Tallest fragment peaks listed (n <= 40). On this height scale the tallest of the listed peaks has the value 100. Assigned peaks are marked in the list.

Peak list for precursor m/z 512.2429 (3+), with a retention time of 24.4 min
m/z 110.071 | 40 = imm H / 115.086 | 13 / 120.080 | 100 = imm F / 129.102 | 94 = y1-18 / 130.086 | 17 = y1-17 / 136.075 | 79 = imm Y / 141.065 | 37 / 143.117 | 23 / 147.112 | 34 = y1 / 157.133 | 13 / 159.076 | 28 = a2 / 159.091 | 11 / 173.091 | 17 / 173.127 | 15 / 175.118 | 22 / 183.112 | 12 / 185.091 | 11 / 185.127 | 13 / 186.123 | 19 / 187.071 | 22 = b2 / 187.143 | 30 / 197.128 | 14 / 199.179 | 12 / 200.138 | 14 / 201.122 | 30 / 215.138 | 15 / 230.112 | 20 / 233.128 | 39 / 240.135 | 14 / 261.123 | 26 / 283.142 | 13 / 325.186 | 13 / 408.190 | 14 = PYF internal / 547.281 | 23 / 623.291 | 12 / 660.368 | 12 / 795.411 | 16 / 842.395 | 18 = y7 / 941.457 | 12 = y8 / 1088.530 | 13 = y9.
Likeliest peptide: ADPYFVNDETHVK
Confidence: very likely
Modifications: none; Molecular formula: C69H99N17O23; Error: -2.0 ppm; Explained intensity: 48%; Bond coverage: 5 of 12; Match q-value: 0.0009; Observed mass: 1533.707 Da

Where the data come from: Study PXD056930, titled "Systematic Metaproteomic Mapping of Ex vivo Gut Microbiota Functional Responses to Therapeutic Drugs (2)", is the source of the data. Sample conditions: organism: human gut metagenome; material: feces (ex vivo cultured gut microbiota). For digestion, trypsin was used. Instrument = Orbitrap Exploris 480; fragmentation = HCD.